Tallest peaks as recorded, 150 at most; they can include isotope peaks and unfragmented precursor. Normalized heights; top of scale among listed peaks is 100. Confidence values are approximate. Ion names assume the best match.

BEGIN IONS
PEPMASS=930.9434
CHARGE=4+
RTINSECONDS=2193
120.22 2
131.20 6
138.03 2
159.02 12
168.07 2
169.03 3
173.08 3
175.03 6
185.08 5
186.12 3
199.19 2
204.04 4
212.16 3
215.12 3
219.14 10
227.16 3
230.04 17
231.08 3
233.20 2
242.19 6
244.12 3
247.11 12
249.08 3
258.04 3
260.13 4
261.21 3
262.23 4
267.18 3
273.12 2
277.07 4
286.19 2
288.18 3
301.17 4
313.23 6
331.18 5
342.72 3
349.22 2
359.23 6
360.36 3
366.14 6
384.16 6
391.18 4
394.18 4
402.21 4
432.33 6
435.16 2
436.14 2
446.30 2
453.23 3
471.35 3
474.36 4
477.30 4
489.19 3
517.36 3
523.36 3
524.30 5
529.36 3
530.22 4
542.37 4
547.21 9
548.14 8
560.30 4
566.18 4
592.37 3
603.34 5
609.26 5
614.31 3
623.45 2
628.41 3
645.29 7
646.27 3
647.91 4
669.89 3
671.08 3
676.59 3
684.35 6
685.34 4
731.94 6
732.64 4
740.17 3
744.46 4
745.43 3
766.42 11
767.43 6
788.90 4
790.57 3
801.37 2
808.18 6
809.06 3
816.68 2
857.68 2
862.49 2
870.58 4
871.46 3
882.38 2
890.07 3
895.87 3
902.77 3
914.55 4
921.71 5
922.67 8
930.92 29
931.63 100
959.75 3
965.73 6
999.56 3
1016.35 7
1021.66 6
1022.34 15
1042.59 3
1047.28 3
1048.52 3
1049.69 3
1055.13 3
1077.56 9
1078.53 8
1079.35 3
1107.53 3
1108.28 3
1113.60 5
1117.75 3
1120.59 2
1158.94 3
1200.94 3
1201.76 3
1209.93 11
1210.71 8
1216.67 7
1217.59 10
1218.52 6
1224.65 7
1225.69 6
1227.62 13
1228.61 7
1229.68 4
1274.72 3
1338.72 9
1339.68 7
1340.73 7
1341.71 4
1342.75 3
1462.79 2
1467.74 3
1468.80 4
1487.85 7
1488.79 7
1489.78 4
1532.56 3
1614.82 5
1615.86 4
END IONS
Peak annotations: {"175.03": "y1", "262.23": "y2", "432.33": "y4", "547.21": "y5", "684.35": "y6", "999.56": "y8", "1113.60": "y9", "1227.62": "y10", "1487.85": "y12", "744.46": "y12++", "1209.93": "y20++", "965.73": "y24+++", "1021.66": "y26+++", "230.04": "b3", "301.17": "b4", "402.21": "b5", "489.19": "b6", "560.30": "b7", "1117.75": "b22++", "244.12": "y2-H2O", "530.22": "y5-NH3", "384.16": "b5-H2O", "273.12": "a4", "1228.61": "y10 M+1", "1488.79": "y12 M+1"}
Candidates: {"SAAATSAVPAPNHQPEVFCNQIFINNEWHDAVSR": "99%"}
Formula: C163H242N48O51S
Precursor error: -2.5 ppm
Explained intensity: 19%
Protein: Aldehyde dehydrogenase, mitochondrial (Aldh2, P47738)
Protein positions: 20-53
Observed mass: 3719.744 Da
Order taken from the database: S1-A3, P9-A10, P11-Q14, P15-I22, F23-I24, E27-W28, A31-V32

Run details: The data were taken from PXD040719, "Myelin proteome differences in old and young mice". The sample analysed here came from Mus musculus. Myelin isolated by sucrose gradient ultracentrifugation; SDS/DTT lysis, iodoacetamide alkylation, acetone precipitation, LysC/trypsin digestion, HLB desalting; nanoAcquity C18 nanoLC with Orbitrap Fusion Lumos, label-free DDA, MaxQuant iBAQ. Experimental condition: strain: C57BL/6J; material: sciatic nerve myelin fraction (pooled nerves); extract: myelin isolated by sucrose gradient ultracentrifugation. The peptides result from digestion with trypsin. Tandem mass spectra were obtained on Orbitrap Fusion Lumos by means of HCD fragmentation. Fragment m/z values are accurate only to about 0.5.